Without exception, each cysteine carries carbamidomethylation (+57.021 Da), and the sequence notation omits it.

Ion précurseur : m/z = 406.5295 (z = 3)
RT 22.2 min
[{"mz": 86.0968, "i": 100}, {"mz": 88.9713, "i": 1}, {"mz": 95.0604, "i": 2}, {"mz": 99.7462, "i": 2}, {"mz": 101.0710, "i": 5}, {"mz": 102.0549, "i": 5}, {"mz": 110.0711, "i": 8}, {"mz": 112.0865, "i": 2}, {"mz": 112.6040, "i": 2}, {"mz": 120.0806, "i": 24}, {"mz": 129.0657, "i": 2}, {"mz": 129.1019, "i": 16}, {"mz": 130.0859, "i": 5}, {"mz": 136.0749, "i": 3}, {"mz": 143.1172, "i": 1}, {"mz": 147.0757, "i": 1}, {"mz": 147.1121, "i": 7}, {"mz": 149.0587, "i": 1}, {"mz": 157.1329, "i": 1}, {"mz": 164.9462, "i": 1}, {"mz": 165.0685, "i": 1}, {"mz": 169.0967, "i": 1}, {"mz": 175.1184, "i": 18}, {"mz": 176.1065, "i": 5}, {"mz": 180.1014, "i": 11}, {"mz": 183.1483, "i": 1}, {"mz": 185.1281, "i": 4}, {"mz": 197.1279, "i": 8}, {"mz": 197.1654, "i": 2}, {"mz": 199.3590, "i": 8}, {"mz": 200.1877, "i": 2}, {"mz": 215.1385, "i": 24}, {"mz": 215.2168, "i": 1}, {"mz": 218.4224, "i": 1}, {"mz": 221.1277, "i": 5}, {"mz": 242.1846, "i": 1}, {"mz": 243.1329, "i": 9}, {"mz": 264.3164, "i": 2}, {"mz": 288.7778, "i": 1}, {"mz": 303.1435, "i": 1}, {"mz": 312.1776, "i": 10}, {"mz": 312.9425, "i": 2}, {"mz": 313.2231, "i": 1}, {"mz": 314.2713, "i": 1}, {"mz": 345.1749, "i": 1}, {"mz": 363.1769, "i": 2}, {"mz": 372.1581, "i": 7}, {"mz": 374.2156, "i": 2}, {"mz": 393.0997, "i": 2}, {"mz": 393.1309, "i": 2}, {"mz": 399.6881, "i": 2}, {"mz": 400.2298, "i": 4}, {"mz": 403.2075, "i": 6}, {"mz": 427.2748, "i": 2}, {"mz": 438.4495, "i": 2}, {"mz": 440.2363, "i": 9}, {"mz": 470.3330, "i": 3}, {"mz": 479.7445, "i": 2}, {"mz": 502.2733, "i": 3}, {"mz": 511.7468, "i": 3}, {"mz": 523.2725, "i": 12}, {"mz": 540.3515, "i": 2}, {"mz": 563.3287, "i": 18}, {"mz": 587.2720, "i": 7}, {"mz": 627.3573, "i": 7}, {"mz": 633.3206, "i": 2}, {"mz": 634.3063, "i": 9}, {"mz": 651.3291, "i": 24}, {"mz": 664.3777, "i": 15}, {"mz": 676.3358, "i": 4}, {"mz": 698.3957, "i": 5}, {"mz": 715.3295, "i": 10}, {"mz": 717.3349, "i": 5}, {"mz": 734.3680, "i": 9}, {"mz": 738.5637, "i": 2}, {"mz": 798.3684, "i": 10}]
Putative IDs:
#1 IELM(ox)QM(ox)QHR (confidence 99%)
Modifications: oxidation on M4 and oxidation on M6; Molecular formula: C49H84N16O16S2; Cleavages seen: 6 of 8; Measured neutral mass: 1216.567 Da; Residues whose order the peaks leave open: I1-E2, L3-M4
Peak identities:
mz,ion
86.0968,imm(L/I)
101.0710,imm(Q)
102.0549,imm(E)
110.0711,imm(H)
112.0865,imm(R-NH3)
175.1184,y1
215.1385,a2
243.1329,b2
312.1776,y2
440.2363,y3
523.2725,y4-CH4SO
587.2720,y4
651.3291,y5-CH4SO
715.3295,y5
798.3684,y6-CH4SO

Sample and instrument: Sample from Schistosoma mansoni. Sample details: material: esophageal fragment of adult worm; time: adult, 45 days after mouse infection. Protease for the digest: trypsin. Acquired on Q Exactive HF.